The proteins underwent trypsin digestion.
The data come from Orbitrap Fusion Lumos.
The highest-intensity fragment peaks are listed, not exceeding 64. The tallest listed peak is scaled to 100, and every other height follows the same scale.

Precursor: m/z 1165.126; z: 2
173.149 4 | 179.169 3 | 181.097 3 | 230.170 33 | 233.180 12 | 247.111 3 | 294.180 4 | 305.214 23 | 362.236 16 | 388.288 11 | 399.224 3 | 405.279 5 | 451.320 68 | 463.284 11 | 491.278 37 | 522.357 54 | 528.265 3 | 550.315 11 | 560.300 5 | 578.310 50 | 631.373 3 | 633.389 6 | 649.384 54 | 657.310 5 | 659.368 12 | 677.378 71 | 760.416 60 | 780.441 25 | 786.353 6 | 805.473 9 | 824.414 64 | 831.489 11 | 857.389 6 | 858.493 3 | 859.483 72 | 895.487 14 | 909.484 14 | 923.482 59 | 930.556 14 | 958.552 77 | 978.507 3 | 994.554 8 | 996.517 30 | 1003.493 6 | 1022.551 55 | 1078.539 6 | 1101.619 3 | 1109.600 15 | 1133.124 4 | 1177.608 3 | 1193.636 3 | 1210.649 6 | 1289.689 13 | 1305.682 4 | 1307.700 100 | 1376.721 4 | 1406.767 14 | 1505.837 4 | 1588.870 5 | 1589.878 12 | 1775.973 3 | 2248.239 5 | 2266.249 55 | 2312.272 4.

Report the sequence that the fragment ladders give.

From precursor m/z 1165.126 and charge 2+, the neutral mass comes to 2328.237 Da.

The y ladder begins at 19.018 (water plus a proton) and is read from the C-terminus:
y1 451.320: +432.302 = K(+304.21)
y2 522.357: +71.037 = A
y4 780.441: +258.084 = tentatively E + E
y5 909.484: +129.043 = E
y6 996.517: +87.033 = S
y7 1109.600: +113.083 = L/I
y8 1210.649: +101.049 = T
y9 1307.700: +97.051 = P
y10 1406.767: +99.067 = V
y11 1505.837: +99.070 = V
Final y -> MH+: 823.41 = a gap, not read here

Beginning at a proton (1.007), read the b ions from the N-terminus:
b1 362.236: +361.229 = G with the terminal +304.21
b2 491.278: +129.042 = E
b3 578.310: +87.032 = S
b4 677.378: +99.068 = V
b5 824.414: +147.036 = M(+15.99)
b6 923.482: +99.068 = V
b7 1022.551: +99.069 = V

The steps fix (+304.21)-GESVM(+15.99)VVPTLSE<258.084>AK(+304.21), where a mass stands for residues that they leave open. Mass does not tell L from I, so L stands for either.

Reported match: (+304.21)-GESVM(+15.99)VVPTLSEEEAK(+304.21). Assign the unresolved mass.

258.084 Da is EE, whose residues add up to 258.085.
Its calculated mass is 2328.238 Da, and the precursor gives 2328.237.

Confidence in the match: 99%
Identified fragments: VM(+15.99) internal 247.111; tag ion 305.214; b1 362.236; PTLS internal 399.224; y1 451.320; a2 463.284; b2 491.278; y2 522.357; PTLSE internal 528.265; a3 550.315; b3-H2O 560.300; b3 578.310; y3-H2O 633.389; a4 649.384; PTLSEE internal 657.310; b4-H2O 659.368; b4 677.378; b5-CH4SO 760.416; y4 780.441; b5 824.414; b6-CH4SO 859.483; a6 895.487; y5 909.484; b6 923.482; b7-CH4SO 958.552; y6-H2O 978.507; a7 994.554; y6 996.517; b7 1022.551; y7 1109.600; parent-CH4SO^2 1133.124; y8 1210.649; y9-H2O 1289.689; y9 1307.700; y10 1406.767; y11 1505.837; y12-CH4SO 1588.870